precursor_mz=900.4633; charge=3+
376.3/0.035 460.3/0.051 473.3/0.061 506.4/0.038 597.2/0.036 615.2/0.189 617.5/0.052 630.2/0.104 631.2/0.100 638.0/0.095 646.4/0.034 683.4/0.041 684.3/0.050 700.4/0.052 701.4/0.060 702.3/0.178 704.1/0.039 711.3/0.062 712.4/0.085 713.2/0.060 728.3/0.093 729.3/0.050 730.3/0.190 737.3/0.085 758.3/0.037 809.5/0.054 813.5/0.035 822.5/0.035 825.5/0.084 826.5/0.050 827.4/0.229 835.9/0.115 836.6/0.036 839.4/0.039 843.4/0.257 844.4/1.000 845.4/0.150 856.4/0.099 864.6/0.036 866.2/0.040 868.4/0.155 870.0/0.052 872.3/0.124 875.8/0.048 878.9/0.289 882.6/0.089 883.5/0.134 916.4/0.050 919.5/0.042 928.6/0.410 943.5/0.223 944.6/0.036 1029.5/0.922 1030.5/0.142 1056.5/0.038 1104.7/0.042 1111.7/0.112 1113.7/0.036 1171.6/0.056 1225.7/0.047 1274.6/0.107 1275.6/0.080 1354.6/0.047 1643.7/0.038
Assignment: [TMT6plex]-VENGEGTIPVESSDIVPTWDGIR
Match confidence: confident, 99%
Close rivals: n/a
Modified residues: a TMT 6/10/11-plex tag on the N-terminus; Calculated mass: 2698.3653 Da; Share of listed intensity explained: 60%; Bonds covered: 12 of 22; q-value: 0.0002; Source protein: Double-stranded RNA-specific adenosine deaminase (ADAR, P55265); Residues: 1004-1026; Neutral mass: 2698.368 Da; Order not fixed by the main ion series: V1-E5, G6-T7, P9-V10, P17-T18, D20-R23
Annotated peaks: 460.3 (y4), 646.4 (y5), 844.4 (y7), 943.5 (y8), 1056.5 (y9), 1171.6 (y10), 630.2 (y11^2), 835.9 (y15^2), 758.3 (b5), 916.4 (b7), 1029.5 (b8), 1225.7 (b10), 1354.6 (b11), 1643.7 (b14), 822.5 (b14^2), 878.9 (b15^2), 928.6 (b16^2), 883.5 (y16-H2O^2), 712.4 (b12-H2O^2), 813.5 (b14-H2O^2), 870.0 (b15-H2O^2), 919.5 (b16-H2O^2), 1111.7 (b19-H2O^2), 730.3 (y6-NH3 or a5), 845.4 (y7 M+1), 944.6 (y8 M+1), 1030.5 (b8 M+1)

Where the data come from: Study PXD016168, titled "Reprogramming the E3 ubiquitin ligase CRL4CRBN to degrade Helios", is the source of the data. Derived from Homo sapiens. Experimental condition: run type: fraction series; strain: Jurkat; material: cells; health: T-cell acute lymphoblastic leukemia cell line; time: 4 hours; tmt channels: vehicle (DMSO) x3, ALV1 1 µM, ALV2 1 µM; fraction: 3. Proteins were proteolysed with trypsin. Spectra were recorded on Orbitrap Fusion Lumos using CID fragmentation. Expect fragment mass errors of up to 0.5 m/z.